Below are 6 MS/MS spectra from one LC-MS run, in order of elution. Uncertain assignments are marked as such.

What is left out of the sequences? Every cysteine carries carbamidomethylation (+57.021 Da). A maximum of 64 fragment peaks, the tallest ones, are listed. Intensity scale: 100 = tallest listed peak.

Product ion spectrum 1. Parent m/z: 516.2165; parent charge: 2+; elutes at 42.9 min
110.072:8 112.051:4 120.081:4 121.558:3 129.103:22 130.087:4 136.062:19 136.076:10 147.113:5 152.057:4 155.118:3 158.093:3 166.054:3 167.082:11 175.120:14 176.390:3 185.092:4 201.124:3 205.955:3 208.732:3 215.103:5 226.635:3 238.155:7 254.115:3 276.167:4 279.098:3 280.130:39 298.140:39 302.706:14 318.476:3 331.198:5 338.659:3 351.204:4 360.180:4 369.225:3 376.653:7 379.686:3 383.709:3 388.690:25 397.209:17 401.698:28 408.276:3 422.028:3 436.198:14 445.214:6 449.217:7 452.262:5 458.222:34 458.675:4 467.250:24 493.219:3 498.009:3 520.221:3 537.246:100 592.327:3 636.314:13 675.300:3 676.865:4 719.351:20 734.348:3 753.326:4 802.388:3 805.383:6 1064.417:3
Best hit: (+42.01)-ATT(+79.97)VTCTR 0.99
Matched intensity: 38% | Source protein: Calcium/calmodulin-dependent protein kinase type II subunit beta (CAMK2B, Q13554) | Residues: 2-9 | Order taken from the database: A1-T2
Fragment annotation:
y1-NH3	158.093
y1	175.120
b2	215.103
y2	276.167
b3-H3PO4	298.140
y6-H3PO4 2+	360.180
b4-H3PO4	397.209
y3	436.198
y4-NH3	520.221
y4	537.246
y5	636.314
y6-H3PO4	719.351

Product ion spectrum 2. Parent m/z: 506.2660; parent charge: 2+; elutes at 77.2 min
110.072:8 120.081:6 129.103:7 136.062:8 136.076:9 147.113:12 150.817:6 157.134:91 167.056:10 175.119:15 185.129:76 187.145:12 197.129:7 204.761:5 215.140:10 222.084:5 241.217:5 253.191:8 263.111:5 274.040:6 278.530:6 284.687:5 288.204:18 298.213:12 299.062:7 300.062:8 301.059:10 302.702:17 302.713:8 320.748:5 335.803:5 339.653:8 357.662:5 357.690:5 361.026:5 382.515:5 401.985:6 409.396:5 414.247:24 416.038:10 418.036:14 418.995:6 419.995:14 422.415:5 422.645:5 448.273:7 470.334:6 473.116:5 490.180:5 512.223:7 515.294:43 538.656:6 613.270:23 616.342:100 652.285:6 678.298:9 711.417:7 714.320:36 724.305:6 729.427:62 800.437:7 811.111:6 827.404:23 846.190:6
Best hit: ALLTTGS(+79.97)LR 0.99
Matched intensity: 63% | Source protein: Synaptojanin-1 (SYNJ1, O43426) | Residues: 495-503 | Order taken from the database: A1-L2, G6-S7
Fragment annotation:
a2	157.134
y1	175.119
b2	185.129
int. LT-CO	187.145
int. LT-H2O	197.129
int. LT	215.140
y2	288.204
b3	298.213
y6 2+	357.662
y4-H3PO4	414.247
y4	512.223
y5-H3PO4	515.294
y5	613.270
y6-H3PO4	616.342
y6	714.320
y7-H3PO4	729.427
y7	827.404

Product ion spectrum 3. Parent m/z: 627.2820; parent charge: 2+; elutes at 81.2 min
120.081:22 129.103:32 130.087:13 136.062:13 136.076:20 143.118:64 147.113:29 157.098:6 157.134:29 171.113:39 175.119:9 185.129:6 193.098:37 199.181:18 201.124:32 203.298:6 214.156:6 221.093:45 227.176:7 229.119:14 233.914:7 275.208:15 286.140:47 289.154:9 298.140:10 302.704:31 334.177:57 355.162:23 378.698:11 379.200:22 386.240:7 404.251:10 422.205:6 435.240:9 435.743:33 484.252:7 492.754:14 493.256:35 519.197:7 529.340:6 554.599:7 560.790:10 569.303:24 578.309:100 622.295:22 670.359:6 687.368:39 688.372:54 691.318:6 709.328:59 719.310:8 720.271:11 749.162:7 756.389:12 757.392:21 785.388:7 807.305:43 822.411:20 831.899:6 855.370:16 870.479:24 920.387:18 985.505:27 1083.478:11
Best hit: GYLISGSS(+79.97)YAR 0.50; or GYLISGS(+79.97)SYAR 0.50
Source protein: Cullin-associated NEDD8-dissociated protein 1 (CAND1, Q86VP6) | Residues: 972-982
Fragment annotation for the leading candidate:
imm Y	136.076
y1	175.119
a2	193.098
b2	221.093
b3	334.177
y6-H3PO4	622.295
y7-H3PO4	709.328
y6	720.271
y7	807.305
y8-H3PO4	822.411
y8	920.387

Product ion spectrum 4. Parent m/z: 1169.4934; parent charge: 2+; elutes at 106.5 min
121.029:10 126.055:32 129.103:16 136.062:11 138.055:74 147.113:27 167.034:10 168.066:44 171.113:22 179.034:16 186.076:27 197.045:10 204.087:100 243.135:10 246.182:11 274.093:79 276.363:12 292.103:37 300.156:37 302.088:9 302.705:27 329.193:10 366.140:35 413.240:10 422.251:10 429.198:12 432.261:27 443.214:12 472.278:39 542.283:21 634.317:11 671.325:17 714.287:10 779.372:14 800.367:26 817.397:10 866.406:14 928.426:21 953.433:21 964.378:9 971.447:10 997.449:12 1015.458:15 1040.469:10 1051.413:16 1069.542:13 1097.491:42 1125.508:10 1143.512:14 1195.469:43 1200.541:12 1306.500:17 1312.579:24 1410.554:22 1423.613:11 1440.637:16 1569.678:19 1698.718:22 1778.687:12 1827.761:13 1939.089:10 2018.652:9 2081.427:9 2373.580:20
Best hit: VAELEEEQSQGSSSYS(+79.97)DWVK 0.95
Matched intensity: 48% | Source protein: Microtubule-associated protein 1A (MAP1A, P78559) | Residues: 106-125 | Order taken from the database: V1-A2, S14-Y15, S16-D17
Fragment annotation:
y1-H2O	129.103
y1	147.113
b2	171.113
int. EL	243.135
y2	246.182
b3	300.156
b4	413.240
y3	432.261
int. AELE	443.214
b5	542.283
b6	671.325
y5	714.287
y6-H3PO4	779.372
b7	800.367
y7-H3PO4	866.406
b8	928.426
y8-H3PO4	953.433
y7	964.378
b9-H2O	997.449
b9	1015.458
y9-H3PO4	1040.469
y8	1051.413
y10-H3PO4	1097.491
b10-H2O	1125.508
b10	1143.512
y10	1195.469
b11	1200.541
y11-NH3	1306.500
y12-H3PO4	1312.579
y12	1410.554
y13-H3PO4	1440.637
y14-H3PO4	1569.678
y15-H3PO4	1698.718
y15-H2O	1778.687
y16-H3PO4	1827.761

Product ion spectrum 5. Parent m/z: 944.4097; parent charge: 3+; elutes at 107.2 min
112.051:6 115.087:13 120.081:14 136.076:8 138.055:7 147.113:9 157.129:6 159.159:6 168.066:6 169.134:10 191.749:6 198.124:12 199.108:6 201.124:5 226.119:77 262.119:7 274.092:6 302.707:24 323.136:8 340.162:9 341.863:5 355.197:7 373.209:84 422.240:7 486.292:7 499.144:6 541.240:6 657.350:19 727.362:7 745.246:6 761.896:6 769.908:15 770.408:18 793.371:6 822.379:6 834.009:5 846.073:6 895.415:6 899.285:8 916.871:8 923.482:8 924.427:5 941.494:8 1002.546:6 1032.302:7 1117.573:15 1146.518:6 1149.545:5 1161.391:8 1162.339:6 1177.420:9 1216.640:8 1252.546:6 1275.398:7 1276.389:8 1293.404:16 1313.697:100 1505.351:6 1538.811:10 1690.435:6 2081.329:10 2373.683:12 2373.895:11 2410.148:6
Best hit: QS(+79.97)SM(+15.99)DSEGNFNPQPVDTSNITIPEK 0.30; or QSS(+79.97)M(+15.99)DSEGNFNPQPVDTSNITIPEK 0.30; or QSSM(+15.99)DS(+79.97)EGNFNPQPVDTSNITIPEK 0.30
Source protein: Ryanodine receptor 2 (RYR2, Q92736) | Residues: 2692-2716
Fragment annotation for the leading candidate:
imm F	120.081
y1	147.113
int. PQ-CO	198.124
int. PQ	226.119
int. NF	262.119
int. NPQ	340.162
y3-H2O	355.197
y3	373.209
int. PQPV	422.240
y4	486.292
y12 2+	657.350
y14 2+	769.908
y14 2+ M+1	770.408
y9	1002.546
b9	1032.302
y10	1117.573
b10-NH3	1162.339
y11	1216.640
b11-H2O	1275.398
b11-NH3	1276.389
b11	1293.404
y12	1313.697
y14	1538.811

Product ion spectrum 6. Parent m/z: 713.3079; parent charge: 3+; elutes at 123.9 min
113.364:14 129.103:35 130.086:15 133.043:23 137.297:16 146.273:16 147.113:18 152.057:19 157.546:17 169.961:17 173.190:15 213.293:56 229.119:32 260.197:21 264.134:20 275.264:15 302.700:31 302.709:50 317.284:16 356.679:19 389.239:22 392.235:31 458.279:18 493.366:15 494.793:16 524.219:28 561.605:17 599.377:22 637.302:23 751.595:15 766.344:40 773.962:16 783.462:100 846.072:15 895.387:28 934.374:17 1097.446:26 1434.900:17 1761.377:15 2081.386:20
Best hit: S(+79.97)PPEMLEESDCPSPLELK 0.99
Matched intensity: 47% | Source protein: Dual specificity calcium/calmodulin-dependent 3',5'-cyclic nucleotide phosphodiesterase 1B (PDE1B, Q01064) | Residues: 7-24 | Order taken from the database: S1-C11, P12-S13, P14-L15
Fragment annotation:
y1-H2O	129.103
y1-NH3	130.086
imm C(cam)	133.043
y1	147.113
y2	260.197
b3-H3PO4	264.134
y3	389.239
y7 2+	392.235
b5-H3PO4	524.219
y5	599.377
b6-H3PO4	637.302
b7-H3PO4	766.344
y7	783.462
b8-H3PO4	895.387
b10-H3PO4	1097.446

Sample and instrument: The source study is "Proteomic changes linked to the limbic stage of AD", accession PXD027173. organism=Homo sapiens. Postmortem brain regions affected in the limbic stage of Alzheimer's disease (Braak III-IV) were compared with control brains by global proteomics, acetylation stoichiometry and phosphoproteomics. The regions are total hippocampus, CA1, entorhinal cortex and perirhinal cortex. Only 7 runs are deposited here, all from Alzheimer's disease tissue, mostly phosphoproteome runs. Sample conditions: material: brain tissue, hippocampal formation; clinical group: Alzheimer's disease (Braak stage III-IV); extract: Fe(III)-IMAC phosphopeptide enrichment. The proteins had been digested by trypsin. Peptides were fragmented with HCD and the spectra were recorded on Q Exactive HF.